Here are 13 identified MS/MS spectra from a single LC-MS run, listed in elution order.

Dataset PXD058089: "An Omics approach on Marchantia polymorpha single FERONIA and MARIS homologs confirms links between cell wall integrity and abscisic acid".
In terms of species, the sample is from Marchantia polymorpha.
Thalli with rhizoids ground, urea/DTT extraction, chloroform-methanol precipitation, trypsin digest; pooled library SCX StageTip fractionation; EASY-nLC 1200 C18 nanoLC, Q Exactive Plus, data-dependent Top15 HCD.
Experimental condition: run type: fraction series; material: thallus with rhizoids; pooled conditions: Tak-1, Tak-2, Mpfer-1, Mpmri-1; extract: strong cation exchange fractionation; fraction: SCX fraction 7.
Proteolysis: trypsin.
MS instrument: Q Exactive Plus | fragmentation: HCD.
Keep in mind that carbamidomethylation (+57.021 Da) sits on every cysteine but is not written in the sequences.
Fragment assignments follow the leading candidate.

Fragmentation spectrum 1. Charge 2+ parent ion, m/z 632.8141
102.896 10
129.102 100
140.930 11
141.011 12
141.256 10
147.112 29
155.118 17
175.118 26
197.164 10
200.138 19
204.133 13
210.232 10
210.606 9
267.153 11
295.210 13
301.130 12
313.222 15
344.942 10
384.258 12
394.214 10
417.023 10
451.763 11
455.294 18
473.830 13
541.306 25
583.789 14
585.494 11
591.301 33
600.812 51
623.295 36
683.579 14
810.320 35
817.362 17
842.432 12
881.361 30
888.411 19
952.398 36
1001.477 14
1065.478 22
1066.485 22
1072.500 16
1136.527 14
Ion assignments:
y1-H2O+	129.102
y1+	147.112
b2+	200.138
b3-H2O+	295.210
b3+	313.222
b4+	384.258
b5+	455.294
precursor-CH4SO++	600.812
y7+	810.320
y8-CH4SO+	817.362
b9+	842.432
y8+	881.361
y9+	952.398
y10-CH4SO+	1001.477
y10+	1065.478
y10+ iso1	1066.485
y11+	1136.527
Peptide call: KALAATGNDM[Oxidation]EK
Estimated confidence: firm
Alternatives: none close
Modified residues: oxidation on M10; Formula: C51H89N15O20S; Cleavages seen: 7 of 11; Protein: Elongation factor Ts, mitochondrial (EFTS, A0A176WAV9); Protein positions: 1262-1273; Organism: Marchantia polymorpha; Observed mass: 1263.614 Da; Order not fixed by the main ion series: T6-D9, M10-E11

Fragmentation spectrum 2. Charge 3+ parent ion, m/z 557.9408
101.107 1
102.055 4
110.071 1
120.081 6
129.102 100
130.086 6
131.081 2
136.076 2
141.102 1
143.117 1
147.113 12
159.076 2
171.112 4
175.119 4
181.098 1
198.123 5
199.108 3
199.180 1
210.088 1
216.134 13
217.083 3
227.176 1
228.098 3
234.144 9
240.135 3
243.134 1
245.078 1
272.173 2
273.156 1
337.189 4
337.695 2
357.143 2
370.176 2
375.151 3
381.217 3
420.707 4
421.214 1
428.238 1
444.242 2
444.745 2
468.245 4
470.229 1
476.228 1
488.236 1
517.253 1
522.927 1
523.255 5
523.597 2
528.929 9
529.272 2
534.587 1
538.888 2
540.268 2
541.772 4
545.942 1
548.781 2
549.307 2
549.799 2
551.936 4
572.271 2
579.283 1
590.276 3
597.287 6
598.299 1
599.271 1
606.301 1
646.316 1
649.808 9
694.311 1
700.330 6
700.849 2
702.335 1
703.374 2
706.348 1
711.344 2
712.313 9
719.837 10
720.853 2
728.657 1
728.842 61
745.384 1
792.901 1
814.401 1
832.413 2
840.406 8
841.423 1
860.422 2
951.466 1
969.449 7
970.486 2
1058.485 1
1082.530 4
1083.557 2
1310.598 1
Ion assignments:
imm. K	101.107
imm. E	102.055
imm. F	120.081
y1-H2O+	129.102
y1-NH3+	130.086
internal-GT-CO	131.081
y1+	147.113
internal-GT	159.076
b2-H2O+	198.123
b2-NH3+	199.108
b2+	216.134
internal-SE	217.083
y2+	234.144
internal-EL	243.134
internal-DE	245.078
b3+	273.156
internal-GTSE	375.151
y3+	381.217
y7++	420.707
y4+	468.245
y8-H2O++	476.228
y14+++	528.929
y9++	541.772
precursor-H2O+++	551.936
b6-H2O+	572.271
y5-H2O+	579.283
b6+	590.276
y5+	597.287
y11++	649.808
y6-H2O+	694.311
y12++	700.330
y6+	712.313
b13++	719.837
y13++	728.842
b8-H2O+	814.401
b8+	832.413
y7+	840.406
y8+	969.449
b10-NH3+	1058.485
y9+	1082.530
Peptide call: SKGTSELEKDESFSK
Estimated confidence: firm
Alternatives: none close
Modified residues: none; Formula: C70H114N18O29; Cleavages seen: 13 of 14; Observed mass: 1670.801 Da; Order not fixed by the main ion series: S5-E6

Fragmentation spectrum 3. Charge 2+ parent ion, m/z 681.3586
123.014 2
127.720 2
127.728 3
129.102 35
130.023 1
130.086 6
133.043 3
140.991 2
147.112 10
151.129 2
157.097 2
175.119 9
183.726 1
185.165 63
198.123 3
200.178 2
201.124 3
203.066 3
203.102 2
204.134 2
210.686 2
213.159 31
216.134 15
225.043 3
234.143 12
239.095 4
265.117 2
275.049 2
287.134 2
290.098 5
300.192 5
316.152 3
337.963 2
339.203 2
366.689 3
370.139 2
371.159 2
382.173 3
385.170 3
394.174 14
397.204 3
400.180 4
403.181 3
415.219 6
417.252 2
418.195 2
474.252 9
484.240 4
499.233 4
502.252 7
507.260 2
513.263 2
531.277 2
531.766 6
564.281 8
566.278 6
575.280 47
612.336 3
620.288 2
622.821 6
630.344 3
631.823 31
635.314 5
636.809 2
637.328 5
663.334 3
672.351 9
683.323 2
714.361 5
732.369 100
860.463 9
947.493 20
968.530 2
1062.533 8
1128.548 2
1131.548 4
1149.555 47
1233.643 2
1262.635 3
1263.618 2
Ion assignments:
y1-H2O+	129.102
y1-NH3+	130.086
imm. C(cam)	133.043
y1+	147.112
a2+	185.165
internal-LS	201.124
internal-SD	203.066
b2+	213.159
y2-H2O+	216.134
y2+	234.143
internal-SDS	290.098
b3+	300.192
internal-LSD	316.152
internal-PAGL	339.203
y7++	366.689
y3+	394.174
b4-H2O+	397.204
internal-LSDS	403.181
b4+	415.219
internal-SDSK	418.195
y9++	474.252
b5-H2O+	484.240
internal-PAGLC	499.233
b5+	502.252
y4+	507.260
y10++	531.766
y5+	564.281
y11-H2O++	566.278
y11++	575.280
b6-H2O+	612.336
y12-H2O++	622.821
b6+	630.344
y12++	631.823
y6+	635.314
precursor-H2O++	672.351
y7-H2O+	714.361
y7+	732.369
y8+	860.463
y9+	947.493
b10+	968.530
y10+	1062.533
y11-H2O+	1131.548
y11+	1149.555
y12+	1262.635
Peptide call: VLSDSKPAGLCSK
Estimated confidence: firm
Alternatives: none close
Modified residues: only the fixed ones; Formula: C57H100N16O20S; Cleavages seen: 12 of 12; Observed mass: 1360.703 Da; Order not fixed by the main ion series: none

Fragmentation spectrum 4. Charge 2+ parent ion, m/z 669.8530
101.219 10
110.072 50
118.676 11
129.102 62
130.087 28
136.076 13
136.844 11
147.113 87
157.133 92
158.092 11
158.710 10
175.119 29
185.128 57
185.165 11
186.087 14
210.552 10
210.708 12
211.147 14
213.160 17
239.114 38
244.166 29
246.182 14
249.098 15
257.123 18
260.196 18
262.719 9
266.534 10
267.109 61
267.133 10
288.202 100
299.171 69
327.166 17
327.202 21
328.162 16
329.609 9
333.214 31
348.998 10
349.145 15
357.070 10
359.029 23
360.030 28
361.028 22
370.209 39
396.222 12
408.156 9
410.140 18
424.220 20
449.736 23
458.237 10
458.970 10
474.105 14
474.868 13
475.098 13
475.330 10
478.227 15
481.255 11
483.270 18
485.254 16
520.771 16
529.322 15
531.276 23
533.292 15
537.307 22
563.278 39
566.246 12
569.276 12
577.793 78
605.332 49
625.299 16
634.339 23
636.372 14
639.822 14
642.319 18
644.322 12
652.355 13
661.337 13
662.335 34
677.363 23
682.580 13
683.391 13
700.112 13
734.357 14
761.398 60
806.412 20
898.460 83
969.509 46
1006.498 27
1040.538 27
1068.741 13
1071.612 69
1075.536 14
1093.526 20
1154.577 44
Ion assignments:
imm. H	110.072
y1-H2O+	129.102
y1-NH3+	130.087
y1+	147.113
a2+	157.133
internal-NA-CO	158.092
b2+	185.128
internal-NA	186.087
y2+	246.182
internal-NAA	257.123
b3+	299.171
y3+	333.214
b4+	370.209
b5-NH3+	424.220
y8++	449.736
y9++	485.254
y10++	520.771
y5+	533.292
y11-NH3++	569.276
y11++	577.793
y12++	634.339
y6-H2O+	644.322
precursor-NH3++	661.337
y6+	662.335
b7+	677.363
y7+	761.398
b8+	806.412
y8+	898.460
y9+	969.509
b10+	1006.498
y10+	1040.538
b11+	1093.526
y11+	1154.577
Peptide call: AINAAHVEAESVK
Estimated confidence: firm
Alternatives: none close
Modified residues: none; Formula: C57H95N17O20; Cleavages seen: 11 of 12; Protein: ATP-dependent 6-phosphofructokinase (PFK, A0A176W1R0); Protein positions: 333-345; Organism: Marchantia polymorpha; Observed mass: 1337.691 Da; Order not fixed by the main ion series: A9-E10

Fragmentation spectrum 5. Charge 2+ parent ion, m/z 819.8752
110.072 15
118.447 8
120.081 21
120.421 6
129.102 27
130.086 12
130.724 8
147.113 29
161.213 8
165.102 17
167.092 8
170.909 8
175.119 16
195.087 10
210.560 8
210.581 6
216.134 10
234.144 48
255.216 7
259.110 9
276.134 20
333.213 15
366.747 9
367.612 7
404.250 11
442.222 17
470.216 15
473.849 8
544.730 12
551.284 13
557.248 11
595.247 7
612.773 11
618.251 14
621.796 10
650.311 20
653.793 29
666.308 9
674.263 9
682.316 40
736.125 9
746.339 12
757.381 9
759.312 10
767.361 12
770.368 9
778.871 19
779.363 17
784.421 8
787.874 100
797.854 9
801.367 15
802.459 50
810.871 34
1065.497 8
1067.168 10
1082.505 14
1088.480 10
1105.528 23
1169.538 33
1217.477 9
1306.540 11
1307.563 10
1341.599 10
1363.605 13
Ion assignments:
imm. H	110.072
imm. F	120.081
y1-H2O+	129.102
y1-NH3+	130.086
y1+	147.113
internal-GH-CO	167.092
internal-GH	195.087
y2-H2O+	216.134
y2+	234.144
b2-NH3+	259.110
b2+	276.134
y3+	333.213
y4+	404.250
a4+	442.222
b4+	470.216
b10++	544.730
y5+	551.284
b5+	557.248
b11++	618.251
y13-CH4SO++	650.311
y12++	653.793
y6+	666.308
y13++	682.316
y14++	746.339
b7+	759.312
y7+	767.361
precursor-CH4SO++	787.874
precursor-H2O++	810.871
y10+	1082.505
b10+	1088.480
y11-CH4SO+	1105.528
y11+	1169.538
b11-H2O+	1217.477
b12+	1306.540
b13-CH4SO+	1341.599
y13+	1363.605
Peptide call: FQGHSDSITDM[Oxidation]AVSK
Estimated confidence: firm
Alternatives: none close
Modified residues: oxidation on M11; Formula: C68H107N19O26S; Cleavages seen: 13 of 14; Protein: Uncharacterized protein (AXG93_1163s1140, A0A176VW97); Protein positions: 363-377; Organism: Marchantia polymorpha; Observed mass: 1637.736 Da; Order not fixed by the main ion series: D6-S7

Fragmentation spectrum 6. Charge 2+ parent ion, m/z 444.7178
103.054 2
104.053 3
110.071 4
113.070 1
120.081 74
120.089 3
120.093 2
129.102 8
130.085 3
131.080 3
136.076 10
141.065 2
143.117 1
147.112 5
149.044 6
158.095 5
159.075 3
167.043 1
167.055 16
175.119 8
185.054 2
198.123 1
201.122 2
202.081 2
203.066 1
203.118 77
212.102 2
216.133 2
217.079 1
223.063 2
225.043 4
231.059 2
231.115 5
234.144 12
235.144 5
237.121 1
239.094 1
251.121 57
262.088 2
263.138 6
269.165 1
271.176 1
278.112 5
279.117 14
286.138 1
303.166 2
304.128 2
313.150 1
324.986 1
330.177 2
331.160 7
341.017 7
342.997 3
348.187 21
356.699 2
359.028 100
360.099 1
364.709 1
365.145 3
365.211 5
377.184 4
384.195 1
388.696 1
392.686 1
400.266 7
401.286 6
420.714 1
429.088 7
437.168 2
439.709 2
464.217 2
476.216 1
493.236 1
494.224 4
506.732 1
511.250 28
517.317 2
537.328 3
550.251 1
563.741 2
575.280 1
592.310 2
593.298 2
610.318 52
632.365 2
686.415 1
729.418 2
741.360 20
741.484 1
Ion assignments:
imm. M	104.053
imm. F	120.081
y1-H2O+	129.102
y1-NH3+	130.085
imm. Y	136.076
y1+	147.112
internal-NS	202.081
y2-H2O+	216.133
internal-MV	231.115
y2+	234.144
internal-VY-CO	235.144
a2+	251.121
internal-VY	263.138
internal-YN	278.112
b2+	279.117
y3-H2O+	330.177
y3-NH3+	331.160
y3+	348.187
internal-YNS	365.145
internal-VYN	377.184
y4-H2O+	493.236
y4-NH3+	494.224
y4+	511.250
y5-H2O+	592.310
y5+	610.318
y6+	741.360
Peptide call: FMVYNSK
Estimated confidence: firm
Alternatives: none close
Modified residues: none; Formula: C41H61N9O11S; Cleavages seen: 6 of 6; Observed mass: 887.421 Da; Order not fixed by the main ion series: none

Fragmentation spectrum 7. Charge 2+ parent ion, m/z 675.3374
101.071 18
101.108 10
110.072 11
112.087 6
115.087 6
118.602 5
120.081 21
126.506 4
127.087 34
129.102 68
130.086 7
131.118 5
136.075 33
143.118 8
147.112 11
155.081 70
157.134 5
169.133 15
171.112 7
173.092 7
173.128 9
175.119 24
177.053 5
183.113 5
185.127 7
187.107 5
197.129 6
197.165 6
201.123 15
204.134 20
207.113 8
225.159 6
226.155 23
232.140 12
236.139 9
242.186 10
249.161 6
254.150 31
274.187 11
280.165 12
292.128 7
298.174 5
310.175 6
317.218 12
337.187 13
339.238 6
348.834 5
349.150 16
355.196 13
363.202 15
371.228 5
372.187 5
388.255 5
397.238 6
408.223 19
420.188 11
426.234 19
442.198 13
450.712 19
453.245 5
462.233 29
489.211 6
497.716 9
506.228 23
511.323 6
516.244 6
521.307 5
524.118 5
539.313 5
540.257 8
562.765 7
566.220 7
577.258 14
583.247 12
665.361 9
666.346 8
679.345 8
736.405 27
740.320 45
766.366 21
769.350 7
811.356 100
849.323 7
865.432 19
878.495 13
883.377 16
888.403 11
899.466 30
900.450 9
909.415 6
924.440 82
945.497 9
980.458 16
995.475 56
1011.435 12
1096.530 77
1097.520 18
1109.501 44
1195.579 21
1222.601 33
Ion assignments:
imm. R-NH3	112.087
a2+	127.087
imm. Y	136.075
b2+	155.081
internal-AI-CO	157.134
internal-PV-CO	169.133
internal-TA	173.092
internal-VT-CO	173.128
y1+	175.119
internal-VT-H2O	183.113
internal-AI	185.127
internal-PV	197.129
internal-VT	201.123
a3+	226.155
y2+	232.140
b3-H2O+	236.139
b3+	254.150
internal-PVT-H2O	280.165
internal-PVT	298.174
b4-H2O+	337.187
b4+	355.196
b5-H2O+	408.223
b5+	426.234
y4+	462.233
a6+	511.323
b6-H2O+	521.307
b6+	539.313
y10-NH3++	540.257
y5+	577.258
y6+	740.320
y7+	811.356
y8+	924.440
y9+	995.475
y10+	1096.530
Peptide call: GPVTAIAYDTEGR
Estimated confidence: firm
Alternatives: none close
Modified residues: none; Formula: C58H92N16O21; Cleavages seen: 10 of 12; Protein: BING4 C-terminal domain-containing protein (AXG93_1502s1240, A0A176WDN7); Protein positions: 291-303; Organism: Marchantia polymorpha; Observed mass: 1348.660 Da; Order not fixed by the main ion series: G1-P2, T10-E11

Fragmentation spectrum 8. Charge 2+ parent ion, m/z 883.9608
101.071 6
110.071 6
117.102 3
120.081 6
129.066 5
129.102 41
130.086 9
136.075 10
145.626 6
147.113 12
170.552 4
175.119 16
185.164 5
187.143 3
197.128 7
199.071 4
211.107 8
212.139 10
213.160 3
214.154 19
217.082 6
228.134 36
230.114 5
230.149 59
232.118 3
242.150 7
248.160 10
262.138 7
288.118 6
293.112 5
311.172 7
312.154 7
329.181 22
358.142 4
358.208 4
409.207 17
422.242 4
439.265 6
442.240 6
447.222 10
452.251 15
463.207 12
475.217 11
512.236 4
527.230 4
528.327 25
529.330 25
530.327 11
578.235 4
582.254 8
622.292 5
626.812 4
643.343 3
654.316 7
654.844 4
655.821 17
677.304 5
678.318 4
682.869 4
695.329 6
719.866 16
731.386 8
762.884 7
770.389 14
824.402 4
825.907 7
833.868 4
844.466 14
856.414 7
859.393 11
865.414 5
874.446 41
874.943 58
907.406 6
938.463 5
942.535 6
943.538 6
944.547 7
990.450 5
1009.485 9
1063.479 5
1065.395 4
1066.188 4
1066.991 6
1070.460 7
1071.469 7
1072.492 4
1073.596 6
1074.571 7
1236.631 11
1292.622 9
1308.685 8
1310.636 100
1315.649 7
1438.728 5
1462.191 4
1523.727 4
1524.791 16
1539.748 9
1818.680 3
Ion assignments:
imm. Q	101.071
imm. F	120.081
y1-H2O+	129.102
y1-NH3+	130.086
y1+	147.113
b2-NH3+	211.107
b2+	228.134
internal-QT	230.114
y2-H2O+	230.149
y2+	248.160
b3-H2O+	311.172
b3-NH3+	312.154
b3+	329.181
internal-QTK	358.208
b4-H2O+	439.265
y4+	452.251
y6+	654.316
y13++	655.821
y14++	719.866
y15++	770.389
y8+	824.402
y16-NH3++	825.907
precursor-H2O++	874.943
y9+	938.463
y10+	1009.485
y13-H2O+	1292.622
y13+	1310.636
b13+	1315.649
y14+	1438.728
Peptide call: VQTKPGFANGLSDGFTK
Estimated confidence: firm
Alternatives: none close
Modified residues: none; Formula: C79H123N21O25; Cleavages seen: 10 of 16; Protein: Uncharacterized protein (AXG93_4831s1300, A0A176W8F7); Protein positions: 219-235; Organism: Marchantia polymorpha; Observed mass: 1765.907 Da; Order not fixed by the main ion series: V1-Q2, P5-F7, G10-L11, S12-D13, G14-F15

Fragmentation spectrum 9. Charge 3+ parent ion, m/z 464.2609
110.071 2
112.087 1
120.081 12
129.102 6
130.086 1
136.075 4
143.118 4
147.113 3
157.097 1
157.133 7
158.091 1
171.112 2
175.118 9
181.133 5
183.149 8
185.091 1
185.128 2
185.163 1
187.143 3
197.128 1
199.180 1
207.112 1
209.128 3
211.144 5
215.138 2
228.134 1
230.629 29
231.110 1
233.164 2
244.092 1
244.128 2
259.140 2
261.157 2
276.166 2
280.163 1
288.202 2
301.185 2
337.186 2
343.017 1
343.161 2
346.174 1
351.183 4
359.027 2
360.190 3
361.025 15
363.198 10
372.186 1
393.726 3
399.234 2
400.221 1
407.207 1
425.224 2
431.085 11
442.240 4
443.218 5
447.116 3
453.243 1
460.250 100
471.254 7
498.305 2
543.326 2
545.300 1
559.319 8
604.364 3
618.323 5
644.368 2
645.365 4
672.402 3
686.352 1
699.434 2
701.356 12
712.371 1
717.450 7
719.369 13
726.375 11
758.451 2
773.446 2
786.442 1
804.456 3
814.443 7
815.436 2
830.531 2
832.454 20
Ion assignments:
imm. R-NH3	112.087
imm. F	120.081
internal-PS-CO	157.097
y1-NH3+	158.091
y1+	175.118
internal-PS	185.091
internal-TL-CO	187.143
internal-VP	197.128
internal-TL	215.138
internal-QV	228.134
y4++	230.629
internal-DQ	244.092
b2+	244.128
y2-NH3+	259.140
y2+	276.166
y5++	280.163
internal-DQV	343.161
y3-NH3+	346.174
b6-H2O++	351.183
b6++	360.190
y3+	363.198
b3+	372.186
y4-H2O+	442.240
b4-H2O+	453.243
y4+	460.250
b4+	471.254
y5+	559.319
b5+	618.323
y6+	672.402
b6-H2O+	701.356
b6+	719.369
y7+	773.446
a7+	804.456
b7-H2O+	814.443
b7+	832.454
Peptide call: KDQVFTLVPSTR
Estimated confidence: firm
Alternatives: none close
Modified residues: none; Formula: C62H103N17O19; Cleavages seen: 10 of 11; Protein: Ricin B lectin domain-containing protein (AXG93_2646s1090, A0A176W4Q4); Protein positions: 236-247; Organism: Marchantia polymorpha; Observed mass: 1389.761 Da; Order not fixed by the main ion series: K1-D2

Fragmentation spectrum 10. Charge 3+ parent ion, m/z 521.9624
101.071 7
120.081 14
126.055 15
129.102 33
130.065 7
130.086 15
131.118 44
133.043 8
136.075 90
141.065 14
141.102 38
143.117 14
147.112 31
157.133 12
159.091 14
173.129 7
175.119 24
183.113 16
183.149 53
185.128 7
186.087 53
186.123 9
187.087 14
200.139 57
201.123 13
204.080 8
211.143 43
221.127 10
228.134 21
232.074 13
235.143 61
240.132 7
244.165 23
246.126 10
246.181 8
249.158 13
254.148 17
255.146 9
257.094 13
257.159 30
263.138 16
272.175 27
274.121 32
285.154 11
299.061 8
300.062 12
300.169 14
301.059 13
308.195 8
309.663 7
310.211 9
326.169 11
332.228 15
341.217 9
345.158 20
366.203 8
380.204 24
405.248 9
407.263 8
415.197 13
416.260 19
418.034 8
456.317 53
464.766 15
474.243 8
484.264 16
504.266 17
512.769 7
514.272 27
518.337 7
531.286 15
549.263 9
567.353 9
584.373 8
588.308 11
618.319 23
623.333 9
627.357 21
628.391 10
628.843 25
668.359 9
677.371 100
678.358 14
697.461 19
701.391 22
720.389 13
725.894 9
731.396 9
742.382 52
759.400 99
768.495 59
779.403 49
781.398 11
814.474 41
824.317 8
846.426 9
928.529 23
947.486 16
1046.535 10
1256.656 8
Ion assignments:
y1-H2O+	129.102
y1-NH3+	130.086
y1+	147.112
a2+	183.149
b2+	211.143
internal-LNG	285.154
b3+	308.195
y6++	309.663
internal-PIV	310.211
y3+	332.228
y7++	366.203
b4+	405.248
internal-PPIV	407.263
y9++	474.243
y14+++	484.264
b5+	518.337
y6+	618.319
internal-PPIVTD	623.333
y12++	628.843
y13-H2O++	668.359
y13++	677.371
y14++	725.894
y7+	731.396
y8+	846.426
y9+	947.486
y10+	1046.535
Peptide call: LPPPIVTDLNGDGKK
Estimated confidence: firm
Alternatives: none close
Modified residues: none; Formula: C70H118N18O22; Cleavages seen: 11 of 14; Protein: FG-GAP repeat-containing protein (AXG93_3786s1190, A0A176VZM5); Protein positions: 49-63; Organism: Marchantia polymorpha; Observed mass: 1562.865 Da; Order not fixed by the main ion series: N10-D12, G13-K14
Probable co-eluting peptide: YVTFDGIAR/2 at m/z 521.27, with y1+ 175.119, b2+ 263.138, y4+ 416.260, y5+ 531.286, y6+ 678.358, y7+ 779.403

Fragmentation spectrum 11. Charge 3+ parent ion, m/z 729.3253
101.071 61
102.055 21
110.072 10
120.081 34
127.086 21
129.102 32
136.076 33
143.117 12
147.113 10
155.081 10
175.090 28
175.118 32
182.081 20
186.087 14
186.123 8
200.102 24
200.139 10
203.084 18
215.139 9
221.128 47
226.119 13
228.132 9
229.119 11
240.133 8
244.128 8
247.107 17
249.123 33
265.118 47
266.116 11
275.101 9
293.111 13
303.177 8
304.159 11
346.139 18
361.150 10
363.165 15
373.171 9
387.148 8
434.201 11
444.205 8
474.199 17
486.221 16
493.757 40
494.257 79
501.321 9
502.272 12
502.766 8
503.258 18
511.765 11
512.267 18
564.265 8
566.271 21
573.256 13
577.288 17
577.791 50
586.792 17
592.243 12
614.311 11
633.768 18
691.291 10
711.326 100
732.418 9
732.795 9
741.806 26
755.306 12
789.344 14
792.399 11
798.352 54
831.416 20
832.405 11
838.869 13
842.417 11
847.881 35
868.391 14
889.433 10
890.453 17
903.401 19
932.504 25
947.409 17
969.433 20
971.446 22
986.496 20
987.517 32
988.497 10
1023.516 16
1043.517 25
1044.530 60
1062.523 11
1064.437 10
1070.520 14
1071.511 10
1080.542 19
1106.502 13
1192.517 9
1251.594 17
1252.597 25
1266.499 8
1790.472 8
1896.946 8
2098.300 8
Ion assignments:
imm. Q	101.071
a1+	102.055
imm. H	110.072
imm. Y	136.076
y1+	175.118
a2+	265.118
b2-H2O+	275.101
b2+	293.111
y2+	303.177
b3-H2O+	346.139
internal-YAQ	363.165
b4-H2O+	474.199
b5-H2O+	573.256
y4+	592.243
y9++	633.768
y10++	691.291
y11-H2O++	732.795
y11++	741.806
y5+	755.306
b13-NH3++	789.344
y12++	798.352
y13-H2O++	838.869
y13++	847.881
y6+	868.391
b8-NH3+	903.401
y7+	969.433
y8+	1106.502
Peptide call: EYAQVLTDCHTLYCEQR
Estimated confidence: firm
Alternatives: none close
Modified residues: only the fixed ones; Formula: C92H140N26O32S2; Cleavages seen: 13 of 16; Protein: Conserved oligomeric Golgi complex subunit 3 (AXG93_4022s1100, A0A176VZ63); Protein positions: 252-268; Organism: Marchantia polymorpha; Observed mass: 2184.954 Da; Order not fixed by the main ion series: E1-Y2, A3-Q4, C14-E15

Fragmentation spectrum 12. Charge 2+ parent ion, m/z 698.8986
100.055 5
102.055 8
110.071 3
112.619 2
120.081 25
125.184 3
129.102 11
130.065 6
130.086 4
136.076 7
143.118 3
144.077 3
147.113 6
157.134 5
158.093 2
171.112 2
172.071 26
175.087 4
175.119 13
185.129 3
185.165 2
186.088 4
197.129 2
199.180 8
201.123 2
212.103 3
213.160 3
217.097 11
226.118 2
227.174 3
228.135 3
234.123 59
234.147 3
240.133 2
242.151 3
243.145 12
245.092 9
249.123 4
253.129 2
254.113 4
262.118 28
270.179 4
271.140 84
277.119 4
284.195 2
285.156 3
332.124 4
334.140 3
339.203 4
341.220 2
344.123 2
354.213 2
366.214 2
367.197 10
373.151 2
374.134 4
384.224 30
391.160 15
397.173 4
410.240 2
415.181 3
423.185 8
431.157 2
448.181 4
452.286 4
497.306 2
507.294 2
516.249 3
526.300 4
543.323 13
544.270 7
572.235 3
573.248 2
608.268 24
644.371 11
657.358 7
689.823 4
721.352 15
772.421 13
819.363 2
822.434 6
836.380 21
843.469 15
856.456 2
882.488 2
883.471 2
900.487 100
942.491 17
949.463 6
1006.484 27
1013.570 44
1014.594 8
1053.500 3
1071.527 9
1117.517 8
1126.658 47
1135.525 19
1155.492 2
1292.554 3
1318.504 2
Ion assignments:
internal-IG-CO	143.118
a2+	144.077
y1-NH3+	158.093
internal-IG	171.112
b2+	172.071
y1+	175.119
internal-VL-CO	185.165
internal-LI-CO	199.180
internal-VL	213.160
internal-LI	227.174
internal-IGA	242.151
a3+	243.145
b3-H2O+	253.129
b3-NH3+	254.113
internal-GVL	270.179
b3+	271.140
internal-LIG	284.195
b4-H2O+	366.214
b4-NH3+	367.197
b4+	384.224
b5+	497.306
y10++	507.294
y5-NH3+	526.300
y5+	543.323
y6+	644.371
y8+	843.469
y9-NH3+	883.471
y9+	900.487
y10+	1013.570
y11+	1126.658
Peptide call: NGVLIGAQTPTGLR
Estimated confidence: firm
Alternatives: none close
Modified residues: none; Formula: C60H105N19O19; Cleavages seen: 8 of 13; Protein: Beta-glucosidase (AXG93_3102s1620, A0A176WAD0); Protein positions: 364-377; Organism: Marchantia polymorpha; Observed mass: 1395.783 Da; Order not fixed by the main ion series: N1-G2, A7-Q8, P10-L13
Probable co-eluting peptide: NFEGLDLGQM[Oxidation]EK/2 at m/z 698.82, with y1+ 147.113, b2+ 262.118, b3+ 391.160, b4+ 448.181, y5+ 608.268, y6+ 721.352, y7+ 836.380, y8+ 949.463, y9+ 1006.484, y10+ 1135.525

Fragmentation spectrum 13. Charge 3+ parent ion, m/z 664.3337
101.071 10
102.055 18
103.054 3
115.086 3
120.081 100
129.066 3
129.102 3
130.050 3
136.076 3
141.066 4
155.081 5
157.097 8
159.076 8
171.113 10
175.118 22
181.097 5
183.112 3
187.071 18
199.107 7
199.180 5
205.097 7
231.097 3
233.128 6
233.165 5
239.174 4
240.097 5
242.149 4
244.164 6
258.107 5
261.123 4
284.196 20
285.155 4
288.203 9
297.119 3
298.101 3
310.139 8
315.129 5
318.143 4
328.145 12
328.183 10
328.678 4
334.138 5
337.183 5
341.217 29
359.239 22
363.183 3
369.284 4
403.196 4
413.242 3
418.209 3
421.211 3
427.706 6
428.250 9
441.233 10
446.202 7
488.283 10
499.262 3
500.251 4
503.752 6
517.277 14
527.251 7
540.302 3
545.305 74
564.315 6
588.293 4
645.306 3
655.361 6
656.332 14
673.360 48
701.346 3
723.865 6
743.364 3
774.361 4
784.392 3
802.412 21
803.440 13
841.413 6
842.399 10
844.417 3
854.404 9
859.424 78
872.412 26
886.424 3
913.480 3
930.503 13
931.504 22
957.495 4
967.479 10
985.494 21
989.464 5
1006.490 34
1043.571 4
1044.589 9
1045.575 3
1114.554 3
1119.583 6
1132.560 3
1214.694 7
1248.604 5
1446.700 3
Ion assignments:
imm. Q	101.071
imm. E	102.055
imm. F	120.081
internal-GA	129.066
a2+	129.102
imm. Y	136.076
internal-GP	155.081
b2+	157.097
internal-GE-CO	159.076
y1+	175.118
internal-PT-H2O	181.097
internal-GE	187.071
internal-PT	199.107
internal-FG	205.097
internal-TE	231.097
internal-PY-CO	233.128
internal-EQ-H2O	240.097
internal-EQ	258.107
internal-PY	261.123
b4+	285.155
y2+	288.203
internal-GEQ-H2O	297.119
internal-GEQ	315.129
internal-GPY	318.143
y6-H2O++	328.183
internal-FGE	334.138
y6++	337.183
y3+	359.239
y8-H2O++	421.211
internal-PTEL	441.233
y4+	488.283
y9++	503.752
b6-H2O+	527.251
y5+	545.305
y6-H2O+	655.361
y6-NH3+	656.332
y6+	673.360
internal-PYPTEL	701.346
y13++	723.865
b8+	743.364
y7-H2O+	784.392
y7+	802.412
y8-H2O+	841.413
y8-NH3+	842.399
a9+	844.417
b9-H2O+	854.404
y8+	859.424
b9+	872.412
a10+	957.495
b10-H2O+	967.479
b10+	985.494
y9-NH3+	989.464
y9+	1006.490
b11-H2O+	1114.554
y10+	1119.583
b11+	1132.560
y11+	1248.604
b14+	1446.700
Peptide call: VGAGPYPTELFGEQGEALR
Estimated confidence: firm
Alternatives: none close
Modified residues: none; Formula: C89H135N23O29; Cleavages seen: 14 of 18; Protein: Adenylosuccinate synthetase, chloroplastic (PURA, A0A176VFQ6); Protein positions: 363-381; Organism: Marchantia polymorpha; Observed mass: 1989.979 Da; Order not fixed by the main ion series: V1-G2, A3-G4, P5-Y6, P7-T8
Probable co-eluting peptide: IGLIQFQVSPPK/2 at m/z 663.89, with b2+ 171.113, y2+ 244.164, b3+ 284.196, y3+ 341.217, y4+ 428.250, y8+ 930.503